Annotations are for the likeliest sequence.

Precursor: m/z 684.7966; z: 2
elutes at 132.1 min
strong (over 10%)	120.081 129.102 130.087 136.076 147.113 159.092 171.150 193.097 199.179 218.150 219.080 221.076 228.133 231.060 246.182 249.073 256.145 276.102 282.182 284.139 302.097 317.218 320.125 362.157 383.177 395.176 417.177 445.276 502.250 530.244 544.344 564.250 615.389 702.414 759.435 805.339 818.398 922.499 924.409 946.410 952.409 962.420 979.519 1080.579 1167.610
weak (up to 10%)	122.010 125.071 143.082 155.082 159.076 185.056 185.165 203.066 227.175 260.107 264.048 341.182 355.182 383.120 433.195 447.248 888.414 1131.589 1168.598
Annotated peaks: immonium F at 120.081 | b2-CH4SO at 155.082 | immonium W at 159.092 | b2 at 219.080 | b3 at 276.102 | y2 at 320.125 | internal PPGM at 383.177 | y3 at 417.177 | internal PPGMF at 530.244 | y4 at 564.250 | b8 at 805.339 | b9-CH4SO at 888.414 | a9 at 924.409 | y8 at 946.410 | b9 at 952.409
Best match: M[+15.9949]AGFPPGMFPWD [0.80] / MAGFPPGM[+15.9949]FPWD [0.15]
Too few site-determining ions to place the modification firmly.
Organism: Rattus norvegicus
Measured neutral mass: 1367.579 Da
Further peaks fit a co-eluting peptide: VC[+45.9877]LIGC[+45.9877]GFSTGYGSAVQVAK, charge 3, m/z 684.65; its peaks: y1 at 147.113 | y2 at 218.150 | b2 at 249.073 | y3 at 317.218 | b3 at 362.157 | y4 at 445.276 | y5 at 544.344 | y7 at 702.414 | y8 at 759.435 | y9 at 922.499 | y10 at 979.519 | y12 at 1167.610

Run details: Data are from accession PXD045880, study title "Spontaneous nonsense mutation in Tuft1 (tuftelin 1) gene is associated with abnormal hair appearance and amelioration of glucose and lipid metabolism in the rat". Organism(s): Rattus norvegicus. Proteolysis: trypsin. Fragmentation was carried out by HCD, with Orbitrap Exploris 480 as the instrument.